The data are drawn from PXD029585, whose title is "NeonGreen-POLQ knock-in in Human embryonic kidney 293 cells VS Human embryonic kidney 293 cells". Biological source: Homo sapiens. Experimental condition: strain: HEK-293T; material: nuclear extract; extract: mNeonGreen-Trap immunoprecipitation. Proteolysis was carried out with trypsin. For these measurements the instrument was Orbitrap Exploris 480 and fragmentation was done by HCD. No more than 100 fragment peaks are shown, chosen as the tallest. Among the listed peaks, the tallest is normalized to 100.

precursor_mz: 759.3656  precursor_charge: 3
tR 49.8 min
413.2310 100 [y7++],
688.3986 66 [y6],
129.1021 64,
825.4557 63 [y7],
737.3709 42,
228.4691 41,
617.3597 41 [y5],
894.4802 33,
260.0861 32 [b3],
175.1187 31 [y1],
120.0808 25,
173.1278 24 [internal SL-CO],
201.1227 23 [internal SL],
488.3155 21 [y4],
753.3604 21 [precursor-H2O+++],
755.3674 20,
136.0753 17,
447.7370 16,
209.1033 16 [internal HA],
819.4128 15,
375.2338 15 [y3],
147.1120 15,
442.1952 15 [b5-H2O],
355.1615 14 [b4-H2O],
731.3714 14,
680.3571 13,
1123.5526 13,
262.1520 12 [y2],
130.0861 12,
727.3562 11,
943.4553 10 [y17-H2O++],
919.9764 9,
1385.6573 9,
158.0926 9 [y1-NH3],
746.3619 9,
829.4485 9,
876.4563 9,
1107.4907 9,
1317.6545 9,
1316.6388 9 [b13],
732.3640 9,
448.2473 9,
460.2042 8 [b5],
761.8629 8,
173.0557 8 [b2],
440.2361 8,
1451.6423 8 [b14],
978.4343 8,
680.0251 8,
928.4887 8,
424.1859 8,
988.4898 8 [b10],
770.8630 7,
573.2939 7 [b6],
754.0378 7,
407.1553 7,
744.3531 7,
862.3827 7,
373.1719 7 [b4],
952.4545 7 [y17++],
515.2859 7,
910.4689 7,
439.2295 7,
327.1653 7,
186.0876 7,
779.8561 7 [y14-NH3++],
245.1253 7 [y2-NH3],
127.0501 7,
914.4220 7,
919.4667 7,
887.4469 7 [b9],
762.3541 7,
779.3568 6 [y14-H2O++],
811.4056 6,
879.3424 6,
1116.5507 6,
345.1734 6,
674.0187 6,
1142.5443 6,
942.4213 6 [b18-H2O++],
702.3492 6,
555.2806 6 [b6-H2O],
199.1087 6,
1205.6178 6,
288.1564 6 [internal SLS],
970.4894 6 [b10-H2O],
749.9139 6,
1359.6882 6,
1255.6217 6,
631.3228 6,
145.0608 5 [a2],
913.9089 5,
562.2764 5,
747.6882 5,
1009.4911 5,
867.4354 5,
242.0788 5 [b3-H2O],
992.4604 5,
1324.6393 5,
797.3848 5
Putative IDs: {"GDSLSLKGETVNDC[Dioxidation]HAEIISR": 0.90}
PTMs: dioxidation on C14; Calculated mass: 2275.0750 Da; Precursor error: -0.0 ppm; Backbone bonds with an ion: 15 of 20; Organism: Homo sapiens; Neutral mass: 2275.075 Da; Stretches of unproven order: G1-D2, K7-E9, V11-D13